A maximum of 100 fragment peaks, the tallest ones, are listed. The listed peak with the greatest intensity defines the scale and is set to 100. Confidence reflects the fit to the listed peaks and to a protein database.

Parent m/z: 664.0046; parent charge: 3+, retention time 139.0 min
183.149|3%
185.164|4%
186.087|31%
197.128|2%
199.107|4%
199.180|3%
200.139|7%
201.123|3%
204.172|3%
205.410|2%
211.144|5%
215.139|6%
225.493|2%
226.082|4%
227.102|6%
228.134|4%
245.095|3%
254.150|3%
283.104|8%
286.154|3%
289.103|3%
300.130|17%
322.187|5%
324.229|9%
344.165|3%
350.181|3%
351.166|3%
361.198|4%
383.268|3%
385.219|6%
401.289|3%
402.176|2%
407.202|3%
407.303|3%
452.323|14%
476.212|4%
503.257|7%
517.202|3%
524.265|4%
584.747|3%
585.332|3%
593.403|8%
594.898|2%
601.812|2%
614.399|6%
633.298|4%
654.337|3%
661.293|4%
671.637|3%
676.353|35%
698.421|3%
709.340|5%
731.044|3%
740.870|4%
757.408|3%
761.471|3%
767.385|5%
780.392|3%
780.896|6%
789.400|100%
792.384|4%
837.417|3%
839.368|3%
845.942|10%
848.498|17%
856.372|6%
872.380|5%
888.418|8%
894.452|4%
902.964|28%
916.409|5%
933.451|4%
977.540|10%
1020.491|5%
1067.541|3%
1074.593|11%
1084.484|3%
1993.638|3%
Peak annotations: 183.149 -> internal-LP-CO, 186.087 -> b2, 199.107 -> internal-TP, 200.139 -> internal-NL-CO, 211.144 -> internal-LP, 227.102 -> internal-PE, 228.134 -> internal-NL, 283.104 -> b3-NH3, 300.130 -> b3, 401.289 -> y3, 476.212 -> internal-NLPE(na), 614.399 -> y5, 633.298 -> a6, 661.293 -> b6, 740.870 -> y13^2, 761.471 -> y6, 780.392 -> y14-H2O^2, 780.896 -> y14-H2O^2 isotope, 789.400 -> y14^2, 845.942 -> y15^2, 848.498 -> y7, 888.418 -> a9, 894.452 -> y16-NH3^2, 902.964 -> y16^2, 916.409 -> b9, 977.540 -> y8, 1074.593 -> y9
Best candidate: GQNLPEPGTPESFNVLIR + a sodium ion in place of a proton (+21.982 Da) (site open), probability 0.90
Protein match: DNA-directed RNA polymerase subunit beta (rpoB, Q8KG15); Protein positions: 1270-1287

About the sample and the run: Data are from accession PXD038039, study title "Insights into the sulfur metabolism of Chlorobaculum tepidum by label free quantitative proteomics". The biological material was derived from Chlorobaculum tepidum TLS. Proteins were subjected to digestion with trypsin. Ion dissociation was performed by HCD.